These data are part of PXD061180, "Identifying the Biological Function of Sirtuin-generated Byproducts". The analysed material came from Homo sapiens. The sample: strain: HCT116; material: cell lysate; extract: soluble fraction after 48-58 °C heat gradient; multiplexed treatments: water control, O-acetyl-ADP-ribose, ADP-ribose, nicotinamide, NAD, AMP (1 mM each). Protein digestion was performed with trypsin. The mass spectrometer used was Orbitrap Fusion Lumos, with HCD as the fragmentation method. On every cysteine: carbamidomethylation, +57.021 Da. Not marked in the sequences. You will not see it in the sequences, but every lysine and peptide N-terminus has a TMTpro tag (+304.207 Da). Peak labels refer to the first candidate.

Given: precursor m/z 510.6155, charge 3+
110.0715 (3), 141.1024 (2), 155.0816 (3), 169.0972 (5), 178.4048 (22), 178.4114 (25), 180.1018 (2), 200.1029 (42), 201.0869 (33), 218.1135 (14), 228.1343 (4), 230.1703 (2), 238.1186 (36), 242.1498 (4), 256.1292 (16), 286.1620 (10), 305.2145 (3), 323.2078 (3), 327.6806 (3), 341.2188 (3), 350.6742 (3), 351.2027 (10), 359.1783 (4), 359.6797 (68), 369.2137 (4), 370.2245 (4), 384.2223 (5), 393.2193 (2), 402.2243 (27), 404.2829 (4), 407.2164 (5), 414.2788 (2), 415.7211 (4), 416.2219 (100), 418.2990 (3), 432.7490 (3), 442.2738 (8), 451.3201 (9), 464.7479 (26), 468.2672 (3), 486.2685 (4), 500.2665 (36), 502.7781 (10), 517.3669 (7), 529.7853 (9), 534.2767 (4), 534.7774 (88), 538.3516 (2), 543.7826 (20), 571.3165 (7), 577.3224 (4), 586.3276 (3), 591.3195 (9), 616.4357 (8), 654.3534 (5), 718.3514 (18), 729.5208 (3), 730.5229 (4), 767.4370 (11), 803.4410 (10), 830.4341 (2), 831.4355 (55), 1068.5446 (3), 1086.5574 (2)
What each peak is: 218.1135 = y2 +QA, 442.2738 = b1 +H, 571.3165 = b2 +E, 286.1620 = b2^2, 718.3514 = b3 +M[+15.9949], 359.6797 = b3^2, 831.4355 = b4 +L, 416.2219 = b4^2, 464.7479 = b5^2 +P, 500.2665 = b6^2 +A, 1086.5574 = b7 +S, 543.7826 = b7^2, 200.1029 = y2-H2O, 201.0869 = y2-NH3, 654.3534 = b3-CH4SO, 350.6742 = b3-H2O^2, 767.4370 = b4-CH4SO, 407.2164 = b4-H2O^2, 1068.5446 = b7-H2O, 534.7774 = b7-H2O^2, 591.3195 = b8-H2O^2, 414.2788 = a1, 803.4410 = a4, 141.1024 = internal PA-CO, 169.0972 = internal PA, 238.1186 = internal PAS-H2O, 242.1498 = internal IQ, 256.1292 = internal PAS, 369.2137 = internal LPAS, 110.0715 = immonium H, 305.2145 = intact tag
Rank 1: HEM[+15.9949]LPASLIQA (confident)
Mods: oxidation on M3
Molecular formula: C61[13C]7H113N15[15N]2O20S
Backbone bonds with an ion: 8 of 10
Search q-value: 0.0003
Protein: 6-phosphogluconate dehydrogenase, decarboxylating (PGD, P52209)
Position in protein: 435-445
Measured neutral mass: 1528.825 Da
Termini: one end was not made by the enzyme